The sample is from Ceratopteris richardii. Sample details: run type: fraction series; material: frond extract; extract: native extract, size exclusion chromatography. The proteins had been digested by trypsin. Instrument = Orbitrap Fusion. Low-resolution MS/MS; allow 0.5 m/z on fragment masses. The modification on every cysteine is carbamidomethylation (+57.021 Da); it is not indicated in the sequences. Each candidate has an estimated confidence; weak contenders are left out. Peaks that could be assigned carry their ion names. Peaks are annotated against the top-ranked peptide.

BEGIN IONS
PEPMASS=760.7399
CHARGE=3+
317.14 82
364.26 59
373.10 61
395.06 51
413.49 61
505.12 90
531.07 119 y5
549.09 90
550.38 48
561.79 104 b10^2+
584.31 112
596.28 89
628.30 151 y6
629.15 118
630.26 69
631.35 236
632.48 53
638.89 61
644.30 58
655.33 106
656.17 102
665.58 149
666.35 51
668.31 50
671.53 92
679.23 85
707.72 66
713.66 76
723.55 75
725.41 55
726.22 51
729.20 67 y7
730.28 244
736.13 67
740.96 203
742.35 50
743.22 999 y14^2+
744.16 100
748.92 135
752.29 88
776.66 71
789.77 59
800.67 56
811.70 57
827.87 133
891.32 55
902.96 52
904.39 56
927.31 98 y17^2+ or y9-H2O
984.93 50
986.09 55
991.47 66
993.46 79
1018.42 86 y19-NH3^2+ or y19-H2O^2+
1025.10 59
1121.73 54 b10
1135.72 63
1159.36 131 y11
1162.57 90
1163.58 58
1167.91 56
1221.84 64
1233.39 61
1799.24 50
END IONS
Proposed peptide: NIAQQLQVLIVDTDTPPEGTK
Assignment confidence: 0.90
Elemental formula: C99H166N26O35
Calculated monoisotopic mass: 2279.2009 Da
Precursor mass error: -1.3 ppm
Explained intensity: 29%
Bonds covered: 5 of 20
Protein: 4-coumarate--CoA ligase (KP509_33G041000, A0A8T2QPB9)
Species: Ceratopteris richardii
Order not shown by the fragments: N1-Q7, V8-I10, V11-D14, P17-K21